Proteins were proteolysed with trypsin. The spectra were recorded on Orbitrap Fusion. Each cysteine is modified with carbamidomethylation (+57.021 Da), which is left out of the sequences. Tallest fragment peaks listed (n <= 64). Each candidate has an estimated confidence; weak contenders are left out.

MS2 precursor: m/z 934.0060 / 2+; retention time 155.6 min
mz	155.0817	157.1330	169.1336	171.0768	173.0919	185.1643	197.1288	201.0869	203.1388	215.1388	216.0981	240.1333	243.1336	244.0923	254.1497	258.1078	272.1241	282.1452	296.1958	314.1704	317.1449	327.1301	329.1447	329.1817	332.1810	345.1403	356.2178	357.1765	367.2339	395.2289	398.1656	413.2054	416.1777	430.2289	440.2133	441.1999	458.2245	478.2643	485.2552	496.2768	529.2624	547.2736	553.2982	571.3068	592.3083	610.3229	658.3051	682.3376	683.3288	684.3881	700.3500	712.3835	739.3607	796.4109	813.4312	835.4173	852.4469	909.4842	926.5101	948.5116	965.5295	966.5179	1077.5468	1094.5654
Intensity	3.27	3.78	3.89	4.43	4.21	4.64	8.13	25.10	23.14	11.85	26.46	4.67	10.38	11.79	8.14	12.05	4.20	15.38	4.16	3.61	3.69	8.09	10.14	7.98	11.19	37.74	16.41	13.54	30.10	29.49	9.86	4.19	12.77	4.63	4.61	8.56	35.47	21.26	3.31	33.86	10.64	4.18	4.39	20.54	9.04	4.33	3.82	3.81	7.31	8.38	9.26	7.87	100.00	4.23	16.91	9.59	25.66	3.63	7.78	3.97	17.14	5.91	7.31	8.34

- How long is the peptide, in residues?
  Number of residues: 18.

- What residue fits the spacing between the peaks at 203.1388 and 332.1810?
  The gap amounts to 129.0422; the matching residue is glutamate (E) at residue mass 129.0426.

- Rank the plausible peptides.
  [Gln->pyro-Glu]-QAVITNELIEIISGAEAL
Certainty: very strong, 99%

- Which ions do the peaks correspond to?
  739.3607	b7+
345.1403	TNE internal
458.2245	ITNE internal
496.2768	b5+
367.2339	a4+
395.2289	b4+
216.0981	TN internal
852.4469	b8+
201.0869	AE internal
203.1388	y2+
478.2643	b5-H2O+
965.5295	b9+
356.2178	ELI internal
282.1452	b3+
357.1765	NEL internal
258.1078	GAE internal
215.1388	IT internal
244.0923	NE internal
332.1810	y3+
529.2624	y6-H2O+
243.1336	EL internal
329.1447	GAEA internal
835.4173	b8-NH3+
592.3083	b6-H2O+
1094.5654	b10+
254.1497	a3+
197.1288	IT-H2O internal
327.1301	TNE-H2O internal
329.1817	ITN internal
1077.5468	b10-NH3+
610.3229	b6+
173.0919	AE-CO internal
272.1241	AEA internal
547.2736	y6+
948.5116	b9-NH3+
314.1704	y3-H2O+
155.0817	a2+